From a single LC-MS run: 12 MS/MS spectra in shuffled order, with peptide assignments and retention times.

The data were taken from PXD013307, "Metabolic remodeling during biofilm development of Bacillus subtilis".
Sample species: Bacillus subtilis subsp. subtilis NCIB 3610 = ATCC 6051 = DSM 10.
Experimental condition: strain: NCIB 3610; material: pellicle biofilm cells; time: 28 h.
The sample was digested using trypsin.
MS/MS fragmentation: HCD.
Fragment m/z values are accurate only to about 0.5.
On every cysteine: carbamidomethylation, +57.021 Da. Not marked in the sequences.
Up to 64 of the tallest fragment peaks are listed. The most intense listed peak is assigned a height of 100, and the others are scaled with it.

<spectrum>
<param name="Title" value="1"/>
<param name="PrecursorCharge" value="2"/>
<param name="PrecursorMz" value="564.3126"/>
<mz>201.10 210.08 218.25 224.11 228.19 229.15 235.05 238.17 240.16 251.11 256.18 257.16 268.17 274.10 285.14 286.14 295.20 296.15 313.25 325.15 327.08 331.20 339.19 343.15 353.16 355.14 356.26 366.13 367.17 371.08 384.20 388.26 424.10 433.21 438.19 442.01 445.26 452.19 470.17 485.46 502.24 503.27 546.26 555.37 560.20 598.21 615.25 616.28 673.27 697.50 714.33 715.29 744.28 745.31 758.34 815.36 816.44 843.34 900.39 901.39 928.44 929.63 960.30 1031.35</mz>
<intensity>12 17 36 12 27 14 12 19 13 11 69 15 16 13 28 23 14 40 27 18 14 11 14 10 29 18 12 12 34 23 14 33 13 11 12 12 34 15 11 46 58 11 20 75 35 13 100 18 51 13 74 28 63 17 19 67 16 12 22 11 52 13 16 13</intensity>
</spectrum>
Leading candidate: QALAALDQAAR (confident)
Ion assignments:
445.26 → y_4
560.20 → y_5
673.27 → y_6
744.28 → y_7
815.36 → y_8
928.44 → y_9
313.25 → b_3
384.20 → b_4
295.20 → b_3-18
296.15 → b_3-17
366.13 → b_4-18
367.17 → b_4-17
438.19 → b_5-17
285.14 → a_3
555.37 → prec-18^2
745.31 → y_7 13C
816.44 → y_8 13C
929.63 → y_9 13C
RT (min): 30.7

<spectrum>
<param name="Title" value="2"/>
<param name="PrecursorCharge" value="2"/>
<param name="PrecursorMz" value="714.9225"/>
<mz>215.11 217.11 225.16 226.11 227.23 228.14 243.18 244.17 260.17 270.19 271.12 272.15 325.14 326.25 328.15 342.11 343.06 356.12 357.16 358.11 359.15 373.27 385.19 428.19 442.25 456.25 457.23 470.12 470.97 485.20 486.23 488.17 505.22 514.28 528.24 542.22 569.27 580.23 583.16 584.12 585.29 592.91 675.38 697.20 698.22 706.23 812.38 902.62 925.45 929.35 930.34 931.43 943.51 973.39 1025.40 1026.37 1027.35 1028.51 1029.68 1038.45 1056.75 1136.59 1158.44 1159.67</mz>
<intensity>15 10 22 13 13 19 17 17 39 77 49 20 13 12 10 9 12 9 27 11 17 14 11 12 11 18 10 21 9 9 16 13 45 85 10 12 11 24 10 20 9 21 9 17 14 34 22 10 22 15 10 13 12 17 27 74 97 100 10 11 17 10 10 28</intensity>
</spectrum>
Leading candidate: EDTGAKVELLLLK (confident)
Ion assignments:
260.17 → y_2
373.27 → y_3
486.23 → y_4
1026.37 → y_9
514.28 → y_9^2
592.91 → y_11^2
943.51 → b_9
1056.75 → b_10
243.18 → y_2-17
328.15 → b_3-18
385.19 → b_4-18
456.25 → b_5-18
812.38 → b_8-18
925.45 → b_9-18
1038.45 → b_10-18
217.11 → a_2
706.23 → prec-18^2
RT (min): 45.1

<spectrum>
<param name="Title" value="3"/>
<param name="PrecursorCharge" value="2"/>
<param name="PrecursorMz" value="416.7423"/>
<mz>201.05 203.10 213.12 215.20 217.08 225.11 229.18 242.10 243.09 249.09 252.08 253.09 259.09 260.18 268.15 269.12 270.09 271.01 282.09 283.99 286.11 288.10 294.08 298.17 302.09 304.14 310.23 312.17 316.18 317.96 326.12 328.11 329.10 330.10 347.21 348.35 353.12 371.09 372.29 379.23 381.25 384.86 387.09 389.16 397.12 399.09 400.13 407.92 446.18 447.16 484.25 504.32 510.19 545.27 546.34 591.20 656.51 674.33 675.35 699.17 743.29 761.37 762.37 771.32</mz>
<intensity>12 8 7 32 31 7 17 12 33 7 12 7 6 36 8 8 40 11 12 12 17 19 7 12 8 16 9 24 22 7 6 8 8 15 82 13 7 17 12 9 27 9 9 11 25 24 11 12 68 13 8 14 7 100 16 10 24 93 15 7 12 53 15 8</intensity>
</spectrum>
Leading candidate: ASEVVSIK (confident)
Ion assignments:
260.18 → y_2
347.21 → y_3
446.18 → y_4
545.27 → y_5
674.33 → y_6
761.37 → y_7
381.25 → y_7^2
288.10 → b_3
387.09 → b_4
242.10 → y_2-18
243.09 → y_2-17
330.10 → y_3-17
270.09 → b_3-18
407.92 → prec-18^2
447.16 → y_4 13C
546.34 → y_5 13C
675.35 → y_6 13C
762.37 → y_7 13C
RT (min): 24.8

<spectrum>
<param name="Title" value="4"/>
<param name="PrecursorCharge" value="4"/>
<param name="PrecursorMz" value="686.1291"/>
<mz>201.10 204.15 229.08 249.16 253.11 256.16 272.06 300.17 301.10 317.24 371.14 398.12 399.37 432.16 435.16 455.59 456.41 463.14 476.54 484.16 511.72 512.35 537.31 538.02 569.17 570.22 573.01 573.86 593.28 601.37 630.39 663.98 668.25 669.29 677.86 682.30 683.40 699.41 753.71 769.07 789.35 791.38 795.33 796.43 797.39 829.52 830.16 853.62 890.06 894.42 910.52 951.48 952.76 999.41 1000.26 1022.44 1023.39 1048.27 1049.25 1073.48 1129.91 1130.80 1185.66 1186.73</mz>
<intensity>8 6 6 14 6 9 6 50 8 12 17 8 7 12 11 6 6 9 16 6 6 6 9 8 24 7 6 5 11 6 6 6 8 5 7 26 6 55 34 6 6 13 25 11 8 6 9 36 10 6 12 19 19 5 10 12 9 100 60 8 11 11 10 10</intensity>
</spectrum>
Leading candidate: AIADLYPSLDRDLLYAGVILHDLGK (confident)
Ion assignments:
204.15 → y_2
317.24 → y_3
432.16 → y_4
569.17 → y_5
682.30 → y_6
795.33 → y_7
398.12 → y_7^2
894.42 → y_8
951.48 → y_9
1022.44 → y_10
511.72 → y_10^2
1185.66 → y_11
593.28 → y_11^2
999.41 → y_18^2
1048.27 → y_19^2
699.41 → y_19^3
1129.91 → y_20^2
753.71 → y_20^3
791.38 → y_21^3
256.16 → b_3
371.14 → b_4
484.16 → b_5
300.17 → y_3-17
570.22 → y_5 13C
683.40 → y_6 13C
796.43 → y_7 13C
1023.39 → y_10 13C
RT (min): 68.8

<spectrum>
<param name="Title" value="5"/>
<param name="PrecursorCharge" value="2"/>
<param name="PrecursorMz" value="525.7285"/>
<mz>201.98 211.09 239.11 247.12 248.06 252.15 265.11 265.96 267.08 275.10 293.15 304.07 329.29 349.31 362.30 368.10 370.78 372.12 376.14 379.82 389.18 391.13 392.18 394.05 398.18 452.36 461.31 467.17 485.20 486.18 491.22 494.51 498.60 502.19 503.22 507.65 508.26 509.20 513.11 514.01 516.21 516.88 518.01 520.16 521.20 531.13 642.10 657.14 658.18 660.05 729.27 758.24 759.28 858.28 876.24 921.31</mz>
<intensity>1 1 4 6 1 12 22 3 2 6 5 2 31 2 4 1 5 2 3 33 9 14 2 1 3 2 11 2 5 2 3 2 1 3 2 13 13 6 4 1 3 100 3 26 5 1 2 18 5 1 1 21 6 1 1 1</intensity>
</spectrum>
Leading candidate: EYTHESER (confident)
Ion assignments:
304.07 → y_2
391.13 → y_3
520.16 → y_4
657.14 → y_5
329.29 → y_5^2
758.24 → y_6
379.82 → y_6^2
461.31 → y_7^2
293.15 → b_2
531.13 → b_4
876.24 → b_7
502.19 → y_4-18
275.10 → b_2-18
376.14 → b_3-18
513.11 → b_4-18
642.10 → b_5-18
265.11 → a_2
516.88 → prec-18^2
392.18 → y_3 13C
514.01 → b_4-18 13C
521.20 → y_4 13C
658.18 → y_5 13C
759.28 → y_6 13C
RT (min): 14.3

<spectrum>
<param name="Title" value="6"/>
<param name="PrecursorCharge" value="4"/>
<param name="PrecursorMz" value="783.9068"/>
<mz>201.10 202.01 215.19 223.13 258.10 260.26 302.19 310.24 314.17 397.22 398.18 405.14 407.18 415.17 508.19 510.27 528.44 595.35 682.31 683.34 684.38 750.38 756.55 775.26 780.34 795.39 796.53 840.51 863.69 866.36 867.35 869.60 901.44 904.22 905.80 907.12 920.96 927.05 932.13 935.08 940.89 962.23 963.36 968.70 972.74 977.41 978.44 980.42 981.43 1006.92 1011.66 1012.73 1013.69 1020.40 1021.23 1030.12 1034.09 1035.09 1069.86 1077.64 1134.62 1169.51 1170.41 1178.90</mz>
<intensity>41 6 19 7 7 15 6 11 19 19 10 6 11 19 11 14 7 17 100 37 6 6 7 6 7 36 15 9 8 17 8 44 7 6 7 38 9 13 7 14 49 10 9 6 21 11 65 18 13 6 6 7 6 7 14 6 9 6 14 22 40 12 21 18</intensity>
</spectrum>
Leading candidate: SLLTLSYSDEDKDRTESVLNAISSTFLK (confident)
Ion assignments:
260.26 → y_2
407.18 → y_3
508.19 → y_4
595.35 → y_5
682.31 → y_6
795.39 → y_7
866.36 → y_8
1012.73 → y_18^2
1134.62 → y_20^2
907.12 → y_24^3
940.89 → y_25^3
978.44 → y_26^3
201.10 → b_2
314.17 → b_3
415.17 → b_4
1020.40 → b_18^2
397.22 → b_4-18
510.27 → b_5-18
980.42 → b_9 or y_9
683.34 → y_6 13C
796.53 → y_7 13C
867.35 → y_8 13C
RT (min): 62.5

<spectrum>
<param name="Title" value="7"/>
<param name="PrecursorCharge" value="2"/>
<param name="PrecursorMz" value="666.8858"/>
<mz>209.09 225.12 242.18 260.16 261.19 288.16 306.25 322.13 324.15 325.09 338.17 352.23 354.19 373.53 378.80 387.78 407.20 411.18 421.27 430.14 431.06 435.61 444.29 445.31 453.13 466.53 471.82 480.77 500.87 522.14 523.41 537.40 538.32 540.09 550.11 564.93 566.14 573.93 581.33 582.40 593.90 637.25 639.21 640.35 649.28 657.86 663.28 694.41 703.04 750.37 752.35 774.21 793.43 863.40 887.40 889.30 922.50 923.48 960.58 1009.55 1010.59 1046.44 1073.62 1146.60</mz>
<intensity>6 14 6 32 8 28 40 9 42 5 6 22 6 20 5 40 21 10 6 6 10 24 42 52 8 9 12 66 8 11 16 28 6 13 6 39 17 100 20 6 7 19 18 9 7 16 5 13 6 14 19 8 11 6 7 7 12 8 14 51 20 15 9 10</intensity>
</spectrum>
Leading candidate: SVHSEVLHALLK (confident)
Ion assignments:
260.16 → y_2
444.29 → y_4
581.33 → y_5
694.41 → y_6
793.43 → y_7
922.50 → y_8
1009.55 → y_9
1146.60 → y_10
573.93 → y_10^2
324.15 → b_3
411.18 → b_4
540.09 → b_5
639.21 → b_6
752.35 → b_7
889.30 → b_8
445.31 → b_8^2
960.58 → b_9
480.77 → b_9^2
1073.62 → b_10
537.40 → b_10^2
593.90 → b_11^2
242.18 → y_2-18
564.93 → y_10-18^2
306.25 → b_3-18
522.14 → b_5-18
657.86 → prec-18^2
582.40 → y_5 13C
640.35 → b_6 13C
923.48 → y_8 13C
1010.59 → y_9 13C
RT (min): 34.2

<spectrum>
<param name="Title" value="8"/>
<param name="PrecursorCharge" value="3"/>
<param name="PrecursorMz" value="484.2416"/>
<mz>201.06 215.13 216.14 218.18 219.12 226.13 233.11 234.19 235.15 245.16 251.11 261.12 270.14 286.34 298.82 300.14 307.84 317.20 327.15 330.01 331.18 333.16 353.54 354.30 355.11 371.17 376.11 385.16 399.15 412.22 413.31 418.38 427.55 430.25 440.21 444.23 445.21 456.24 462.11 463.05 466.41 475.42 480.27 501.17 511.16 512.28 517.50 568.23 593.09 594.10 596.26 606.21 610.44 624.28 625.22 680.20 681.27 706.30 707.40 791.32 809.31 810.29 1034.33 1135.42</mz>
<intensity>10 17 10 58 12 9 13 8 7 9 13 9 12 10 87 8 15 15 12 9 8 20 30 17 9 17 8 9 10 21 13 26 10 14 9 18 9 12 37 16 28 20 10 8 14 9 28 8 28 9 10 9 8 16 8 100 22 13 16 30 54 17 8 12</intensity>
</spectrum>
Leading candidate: IAITGSVESMEDAK (confident)
Ion assignments:
218.18 → y_2
333.16 → y_3
462.11 → y_4
593.09 → y_5
680.20 → y_6
809.31 → y_7
399.15 → b_4
456.24 → b_5
201.06 → y_2-17
444.23 → y_4-18
1034.33 → y_10-18
568.23 → y_11-18^2
270.14 → a_3
463.05 → y_4 13C
594.10 → y_5 13C
681.27 → y_6 13C
810.29 → y_7 13C
RT (min): 26.5

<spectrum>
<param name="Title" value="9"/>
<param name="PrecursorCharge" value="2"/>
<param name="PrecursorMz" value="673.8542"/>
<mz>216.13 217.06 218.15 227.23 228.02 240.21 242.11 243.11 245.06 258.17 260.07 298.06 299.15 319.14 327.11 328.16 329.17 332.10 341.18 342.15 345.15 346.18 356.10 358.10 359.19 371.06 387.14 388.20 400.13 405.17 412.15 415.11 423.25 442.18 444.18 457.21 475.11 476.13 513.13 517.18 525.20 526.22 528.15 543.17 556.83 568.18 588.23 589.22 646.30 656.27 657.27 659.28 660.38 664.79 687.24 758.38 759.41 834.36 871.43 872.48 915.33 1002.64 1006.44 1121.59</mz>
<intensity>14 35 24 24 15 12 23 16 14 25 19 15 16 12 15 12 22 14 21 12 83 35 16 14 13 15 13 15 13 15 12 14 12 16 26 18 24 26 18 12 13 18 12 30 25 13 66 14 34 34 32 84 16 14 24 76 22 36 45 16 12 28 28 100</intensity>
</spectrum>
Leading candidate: SEQMLVALEQAK (confident)
Ion assignments:
475.11 → y_4
588.23 → y_5
659.28 → y_6
758.38 → y_7
871.43 → y_8
1002.64 → y_9
217.06 → b_2
345.15 → b_3
476.13 → b_4
329.17 → y_3-17
457.21 → y_4-18
327.11 → b_3-18
664.79 → prec-18^2
660.38 → y_6 13C
RT (min): 40.8

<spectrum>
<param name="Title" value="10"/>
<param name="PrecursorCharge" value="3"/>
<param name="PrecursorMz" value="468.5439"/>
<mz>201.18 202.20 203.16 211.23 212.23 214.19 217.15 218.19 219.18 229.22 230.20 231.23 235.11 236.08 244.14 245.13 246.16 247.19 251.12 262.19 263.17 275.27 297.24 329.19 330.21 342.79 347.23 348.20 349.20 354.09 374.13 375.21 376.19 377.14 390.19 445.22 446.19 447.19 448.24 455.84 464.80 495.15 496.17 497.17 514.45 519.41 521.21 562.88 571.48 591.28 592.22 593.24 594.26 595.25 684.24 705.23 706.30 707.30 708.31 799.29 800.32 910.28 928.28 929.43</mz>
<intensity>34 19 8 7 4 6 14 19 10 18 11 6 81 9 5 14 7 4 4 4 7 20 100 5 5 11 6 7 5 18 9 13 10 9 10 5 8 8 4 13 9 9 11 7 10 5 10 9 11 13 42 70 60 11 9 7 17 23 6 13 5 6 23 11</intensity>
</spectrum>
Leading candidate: DFNVEDYMDKK (confident)
Ion assignments:
275.27 → y_2
390.19 → y_3
521.21 → y_4
684.24 → y_5
342.79 → y_5^2
799.29 → y_6
928.28 → y_7
464.80 → y_7^2
514.45 → y_8^2
571.48 → y_9^2
263.17 → b_2
245.13 → b_2-18
235.11 → a_2
800.32 → y_6 13C
929.43 → y_7 13C
RT (min): 36.3

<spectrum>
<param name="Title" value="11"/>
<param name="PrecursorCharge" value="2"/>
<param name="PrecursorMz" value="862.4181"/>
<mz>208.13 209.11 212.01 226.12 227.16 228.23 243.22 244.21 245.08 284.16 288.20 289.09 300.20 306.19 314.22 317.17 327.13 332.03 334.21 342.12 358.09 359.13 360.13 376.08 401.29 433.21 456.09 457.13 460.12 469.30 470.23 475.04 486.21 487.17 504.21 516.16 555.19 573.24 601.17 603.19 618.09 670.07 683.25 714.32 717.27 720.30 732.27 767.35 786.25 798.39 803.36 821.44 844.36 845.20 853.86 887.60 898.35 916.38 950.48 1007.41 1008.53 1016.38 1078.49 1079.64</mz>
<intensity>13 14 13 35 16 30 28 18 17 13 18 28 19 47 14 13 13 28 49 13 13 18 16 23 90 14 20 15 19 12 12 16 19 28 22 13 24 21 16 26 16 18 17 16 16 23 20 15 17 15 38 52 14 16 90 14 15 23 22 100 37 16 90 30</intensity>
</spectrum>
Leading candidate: KNGCWAGETFGDLLR (confident)
Ion assignments:
288.20 → y_2
401.29 → y_3
516.16 → y_4
573.24 → y_5
720.30 → y_6
821.44 → y_7
950.48 → y_8
1007.41 → y_9
504.21 → y_9^2
1078.49 → y_10
798.39 → y_14^2
243.22 → b_2
300.20 → b_3
460.12 → b_4
717.27 → b_6
226.12 → b_2-17
853.86 → prec-18^2
1008.53 → y_9 13C
1079.64 → y_10 13C
RT (min): 46.2

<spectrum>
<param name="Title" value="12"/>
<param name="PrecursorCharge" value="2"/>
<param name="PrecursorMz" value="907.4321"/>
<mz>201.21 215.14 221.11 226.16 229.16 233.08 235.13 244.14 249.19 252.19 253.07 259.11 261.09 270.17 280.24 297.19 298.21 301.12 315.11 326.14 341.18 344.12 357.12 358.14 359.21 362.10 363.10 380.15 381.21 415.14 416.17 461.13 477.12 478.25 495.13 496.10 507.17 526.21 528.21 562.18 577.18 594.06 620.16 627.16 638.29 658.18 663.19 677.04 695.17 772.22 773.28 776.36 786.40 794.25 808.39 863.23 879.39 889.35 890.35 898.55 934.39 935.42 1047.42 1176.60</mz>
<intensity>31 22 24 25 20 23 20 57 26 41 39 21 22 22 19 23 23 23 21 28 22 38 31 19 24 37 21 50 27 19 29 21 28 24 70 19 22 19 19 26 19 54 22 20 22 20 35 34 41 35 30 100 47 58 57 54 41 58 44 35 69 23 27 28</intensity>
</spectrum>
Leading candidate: EMTFEEIASITTENAK (confident)
Ion assignments:
461.13 → y_4
562.18 → y_5
663.19 → y_6
776.36 → y_7
863.23 → y_8
934.39 → y_9
1047.42 → y_10
1176.60 → y_11
261.09 → b_2
362.10 → b_3
638.29 → b_5
315.11 → y_3-17
344.12 → b_3-18
620.16 → b_5-18
233.08 → a_2
898.55 → prec-18^2
935.42 → y_9 13C
RT (min): 50.8